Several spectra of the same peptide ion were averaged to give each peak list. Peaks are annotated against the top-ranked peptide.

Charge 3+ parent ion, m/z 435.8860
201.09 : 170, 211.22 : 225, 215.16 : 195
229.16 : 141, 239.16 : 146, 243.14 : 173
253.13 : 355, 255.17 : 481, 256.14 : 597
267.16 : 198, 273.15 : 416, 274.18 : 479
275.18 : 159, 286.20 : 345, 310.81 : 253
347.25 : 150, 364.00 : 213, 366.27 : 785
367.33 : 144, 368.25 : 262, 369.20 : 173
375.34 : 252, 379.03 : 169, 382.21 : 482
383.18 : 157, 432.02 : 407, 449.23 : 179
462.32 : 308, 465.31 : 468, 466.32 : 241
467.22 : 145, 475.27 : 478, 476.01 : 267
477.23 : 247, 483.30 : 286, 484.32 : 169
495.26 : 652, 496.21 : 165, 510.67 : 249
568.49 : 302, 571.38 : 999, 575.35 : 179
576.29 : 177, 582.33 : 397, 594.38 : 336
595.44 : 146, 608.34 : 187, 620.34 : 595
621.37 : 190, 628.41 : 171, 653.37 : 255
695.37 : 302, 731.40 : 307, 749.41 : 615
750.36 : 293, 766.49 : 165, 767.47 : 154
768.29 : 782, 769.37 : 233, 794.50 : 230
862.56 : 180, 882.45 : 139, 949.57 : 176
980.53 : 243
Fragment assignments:
mz,ion
749.41,y6
620.34,y5
255.17,y2
475.27,y8++
432.02,y7++
286.20,b3
568.49,y10++
750.36,y6 iso1
483.30,y4
368.25,y3
310.81,y5++
375.34,y6++
510.67,y9++
621.37,y5 iso1
862.56,y7
949.57,y8
Ranked matches:
#1 GLDASIEHDIVH | 0.99
PTMs: none | Molecular formula: C56H88N16O20 | Calculated mass: 1304.6361 Da | Bonds covered: 9 of 11 | Protein: Glutamine--fructose-6-phosphate aminotransferase [isomerizing] (glmS, P17169) | Protein's organism: Escherichia coli

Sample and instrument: Sample: Escherichia coli. Fragmentation mode: HCD. Fragments were measured at unit resolution, so match them within 0.5 m/z.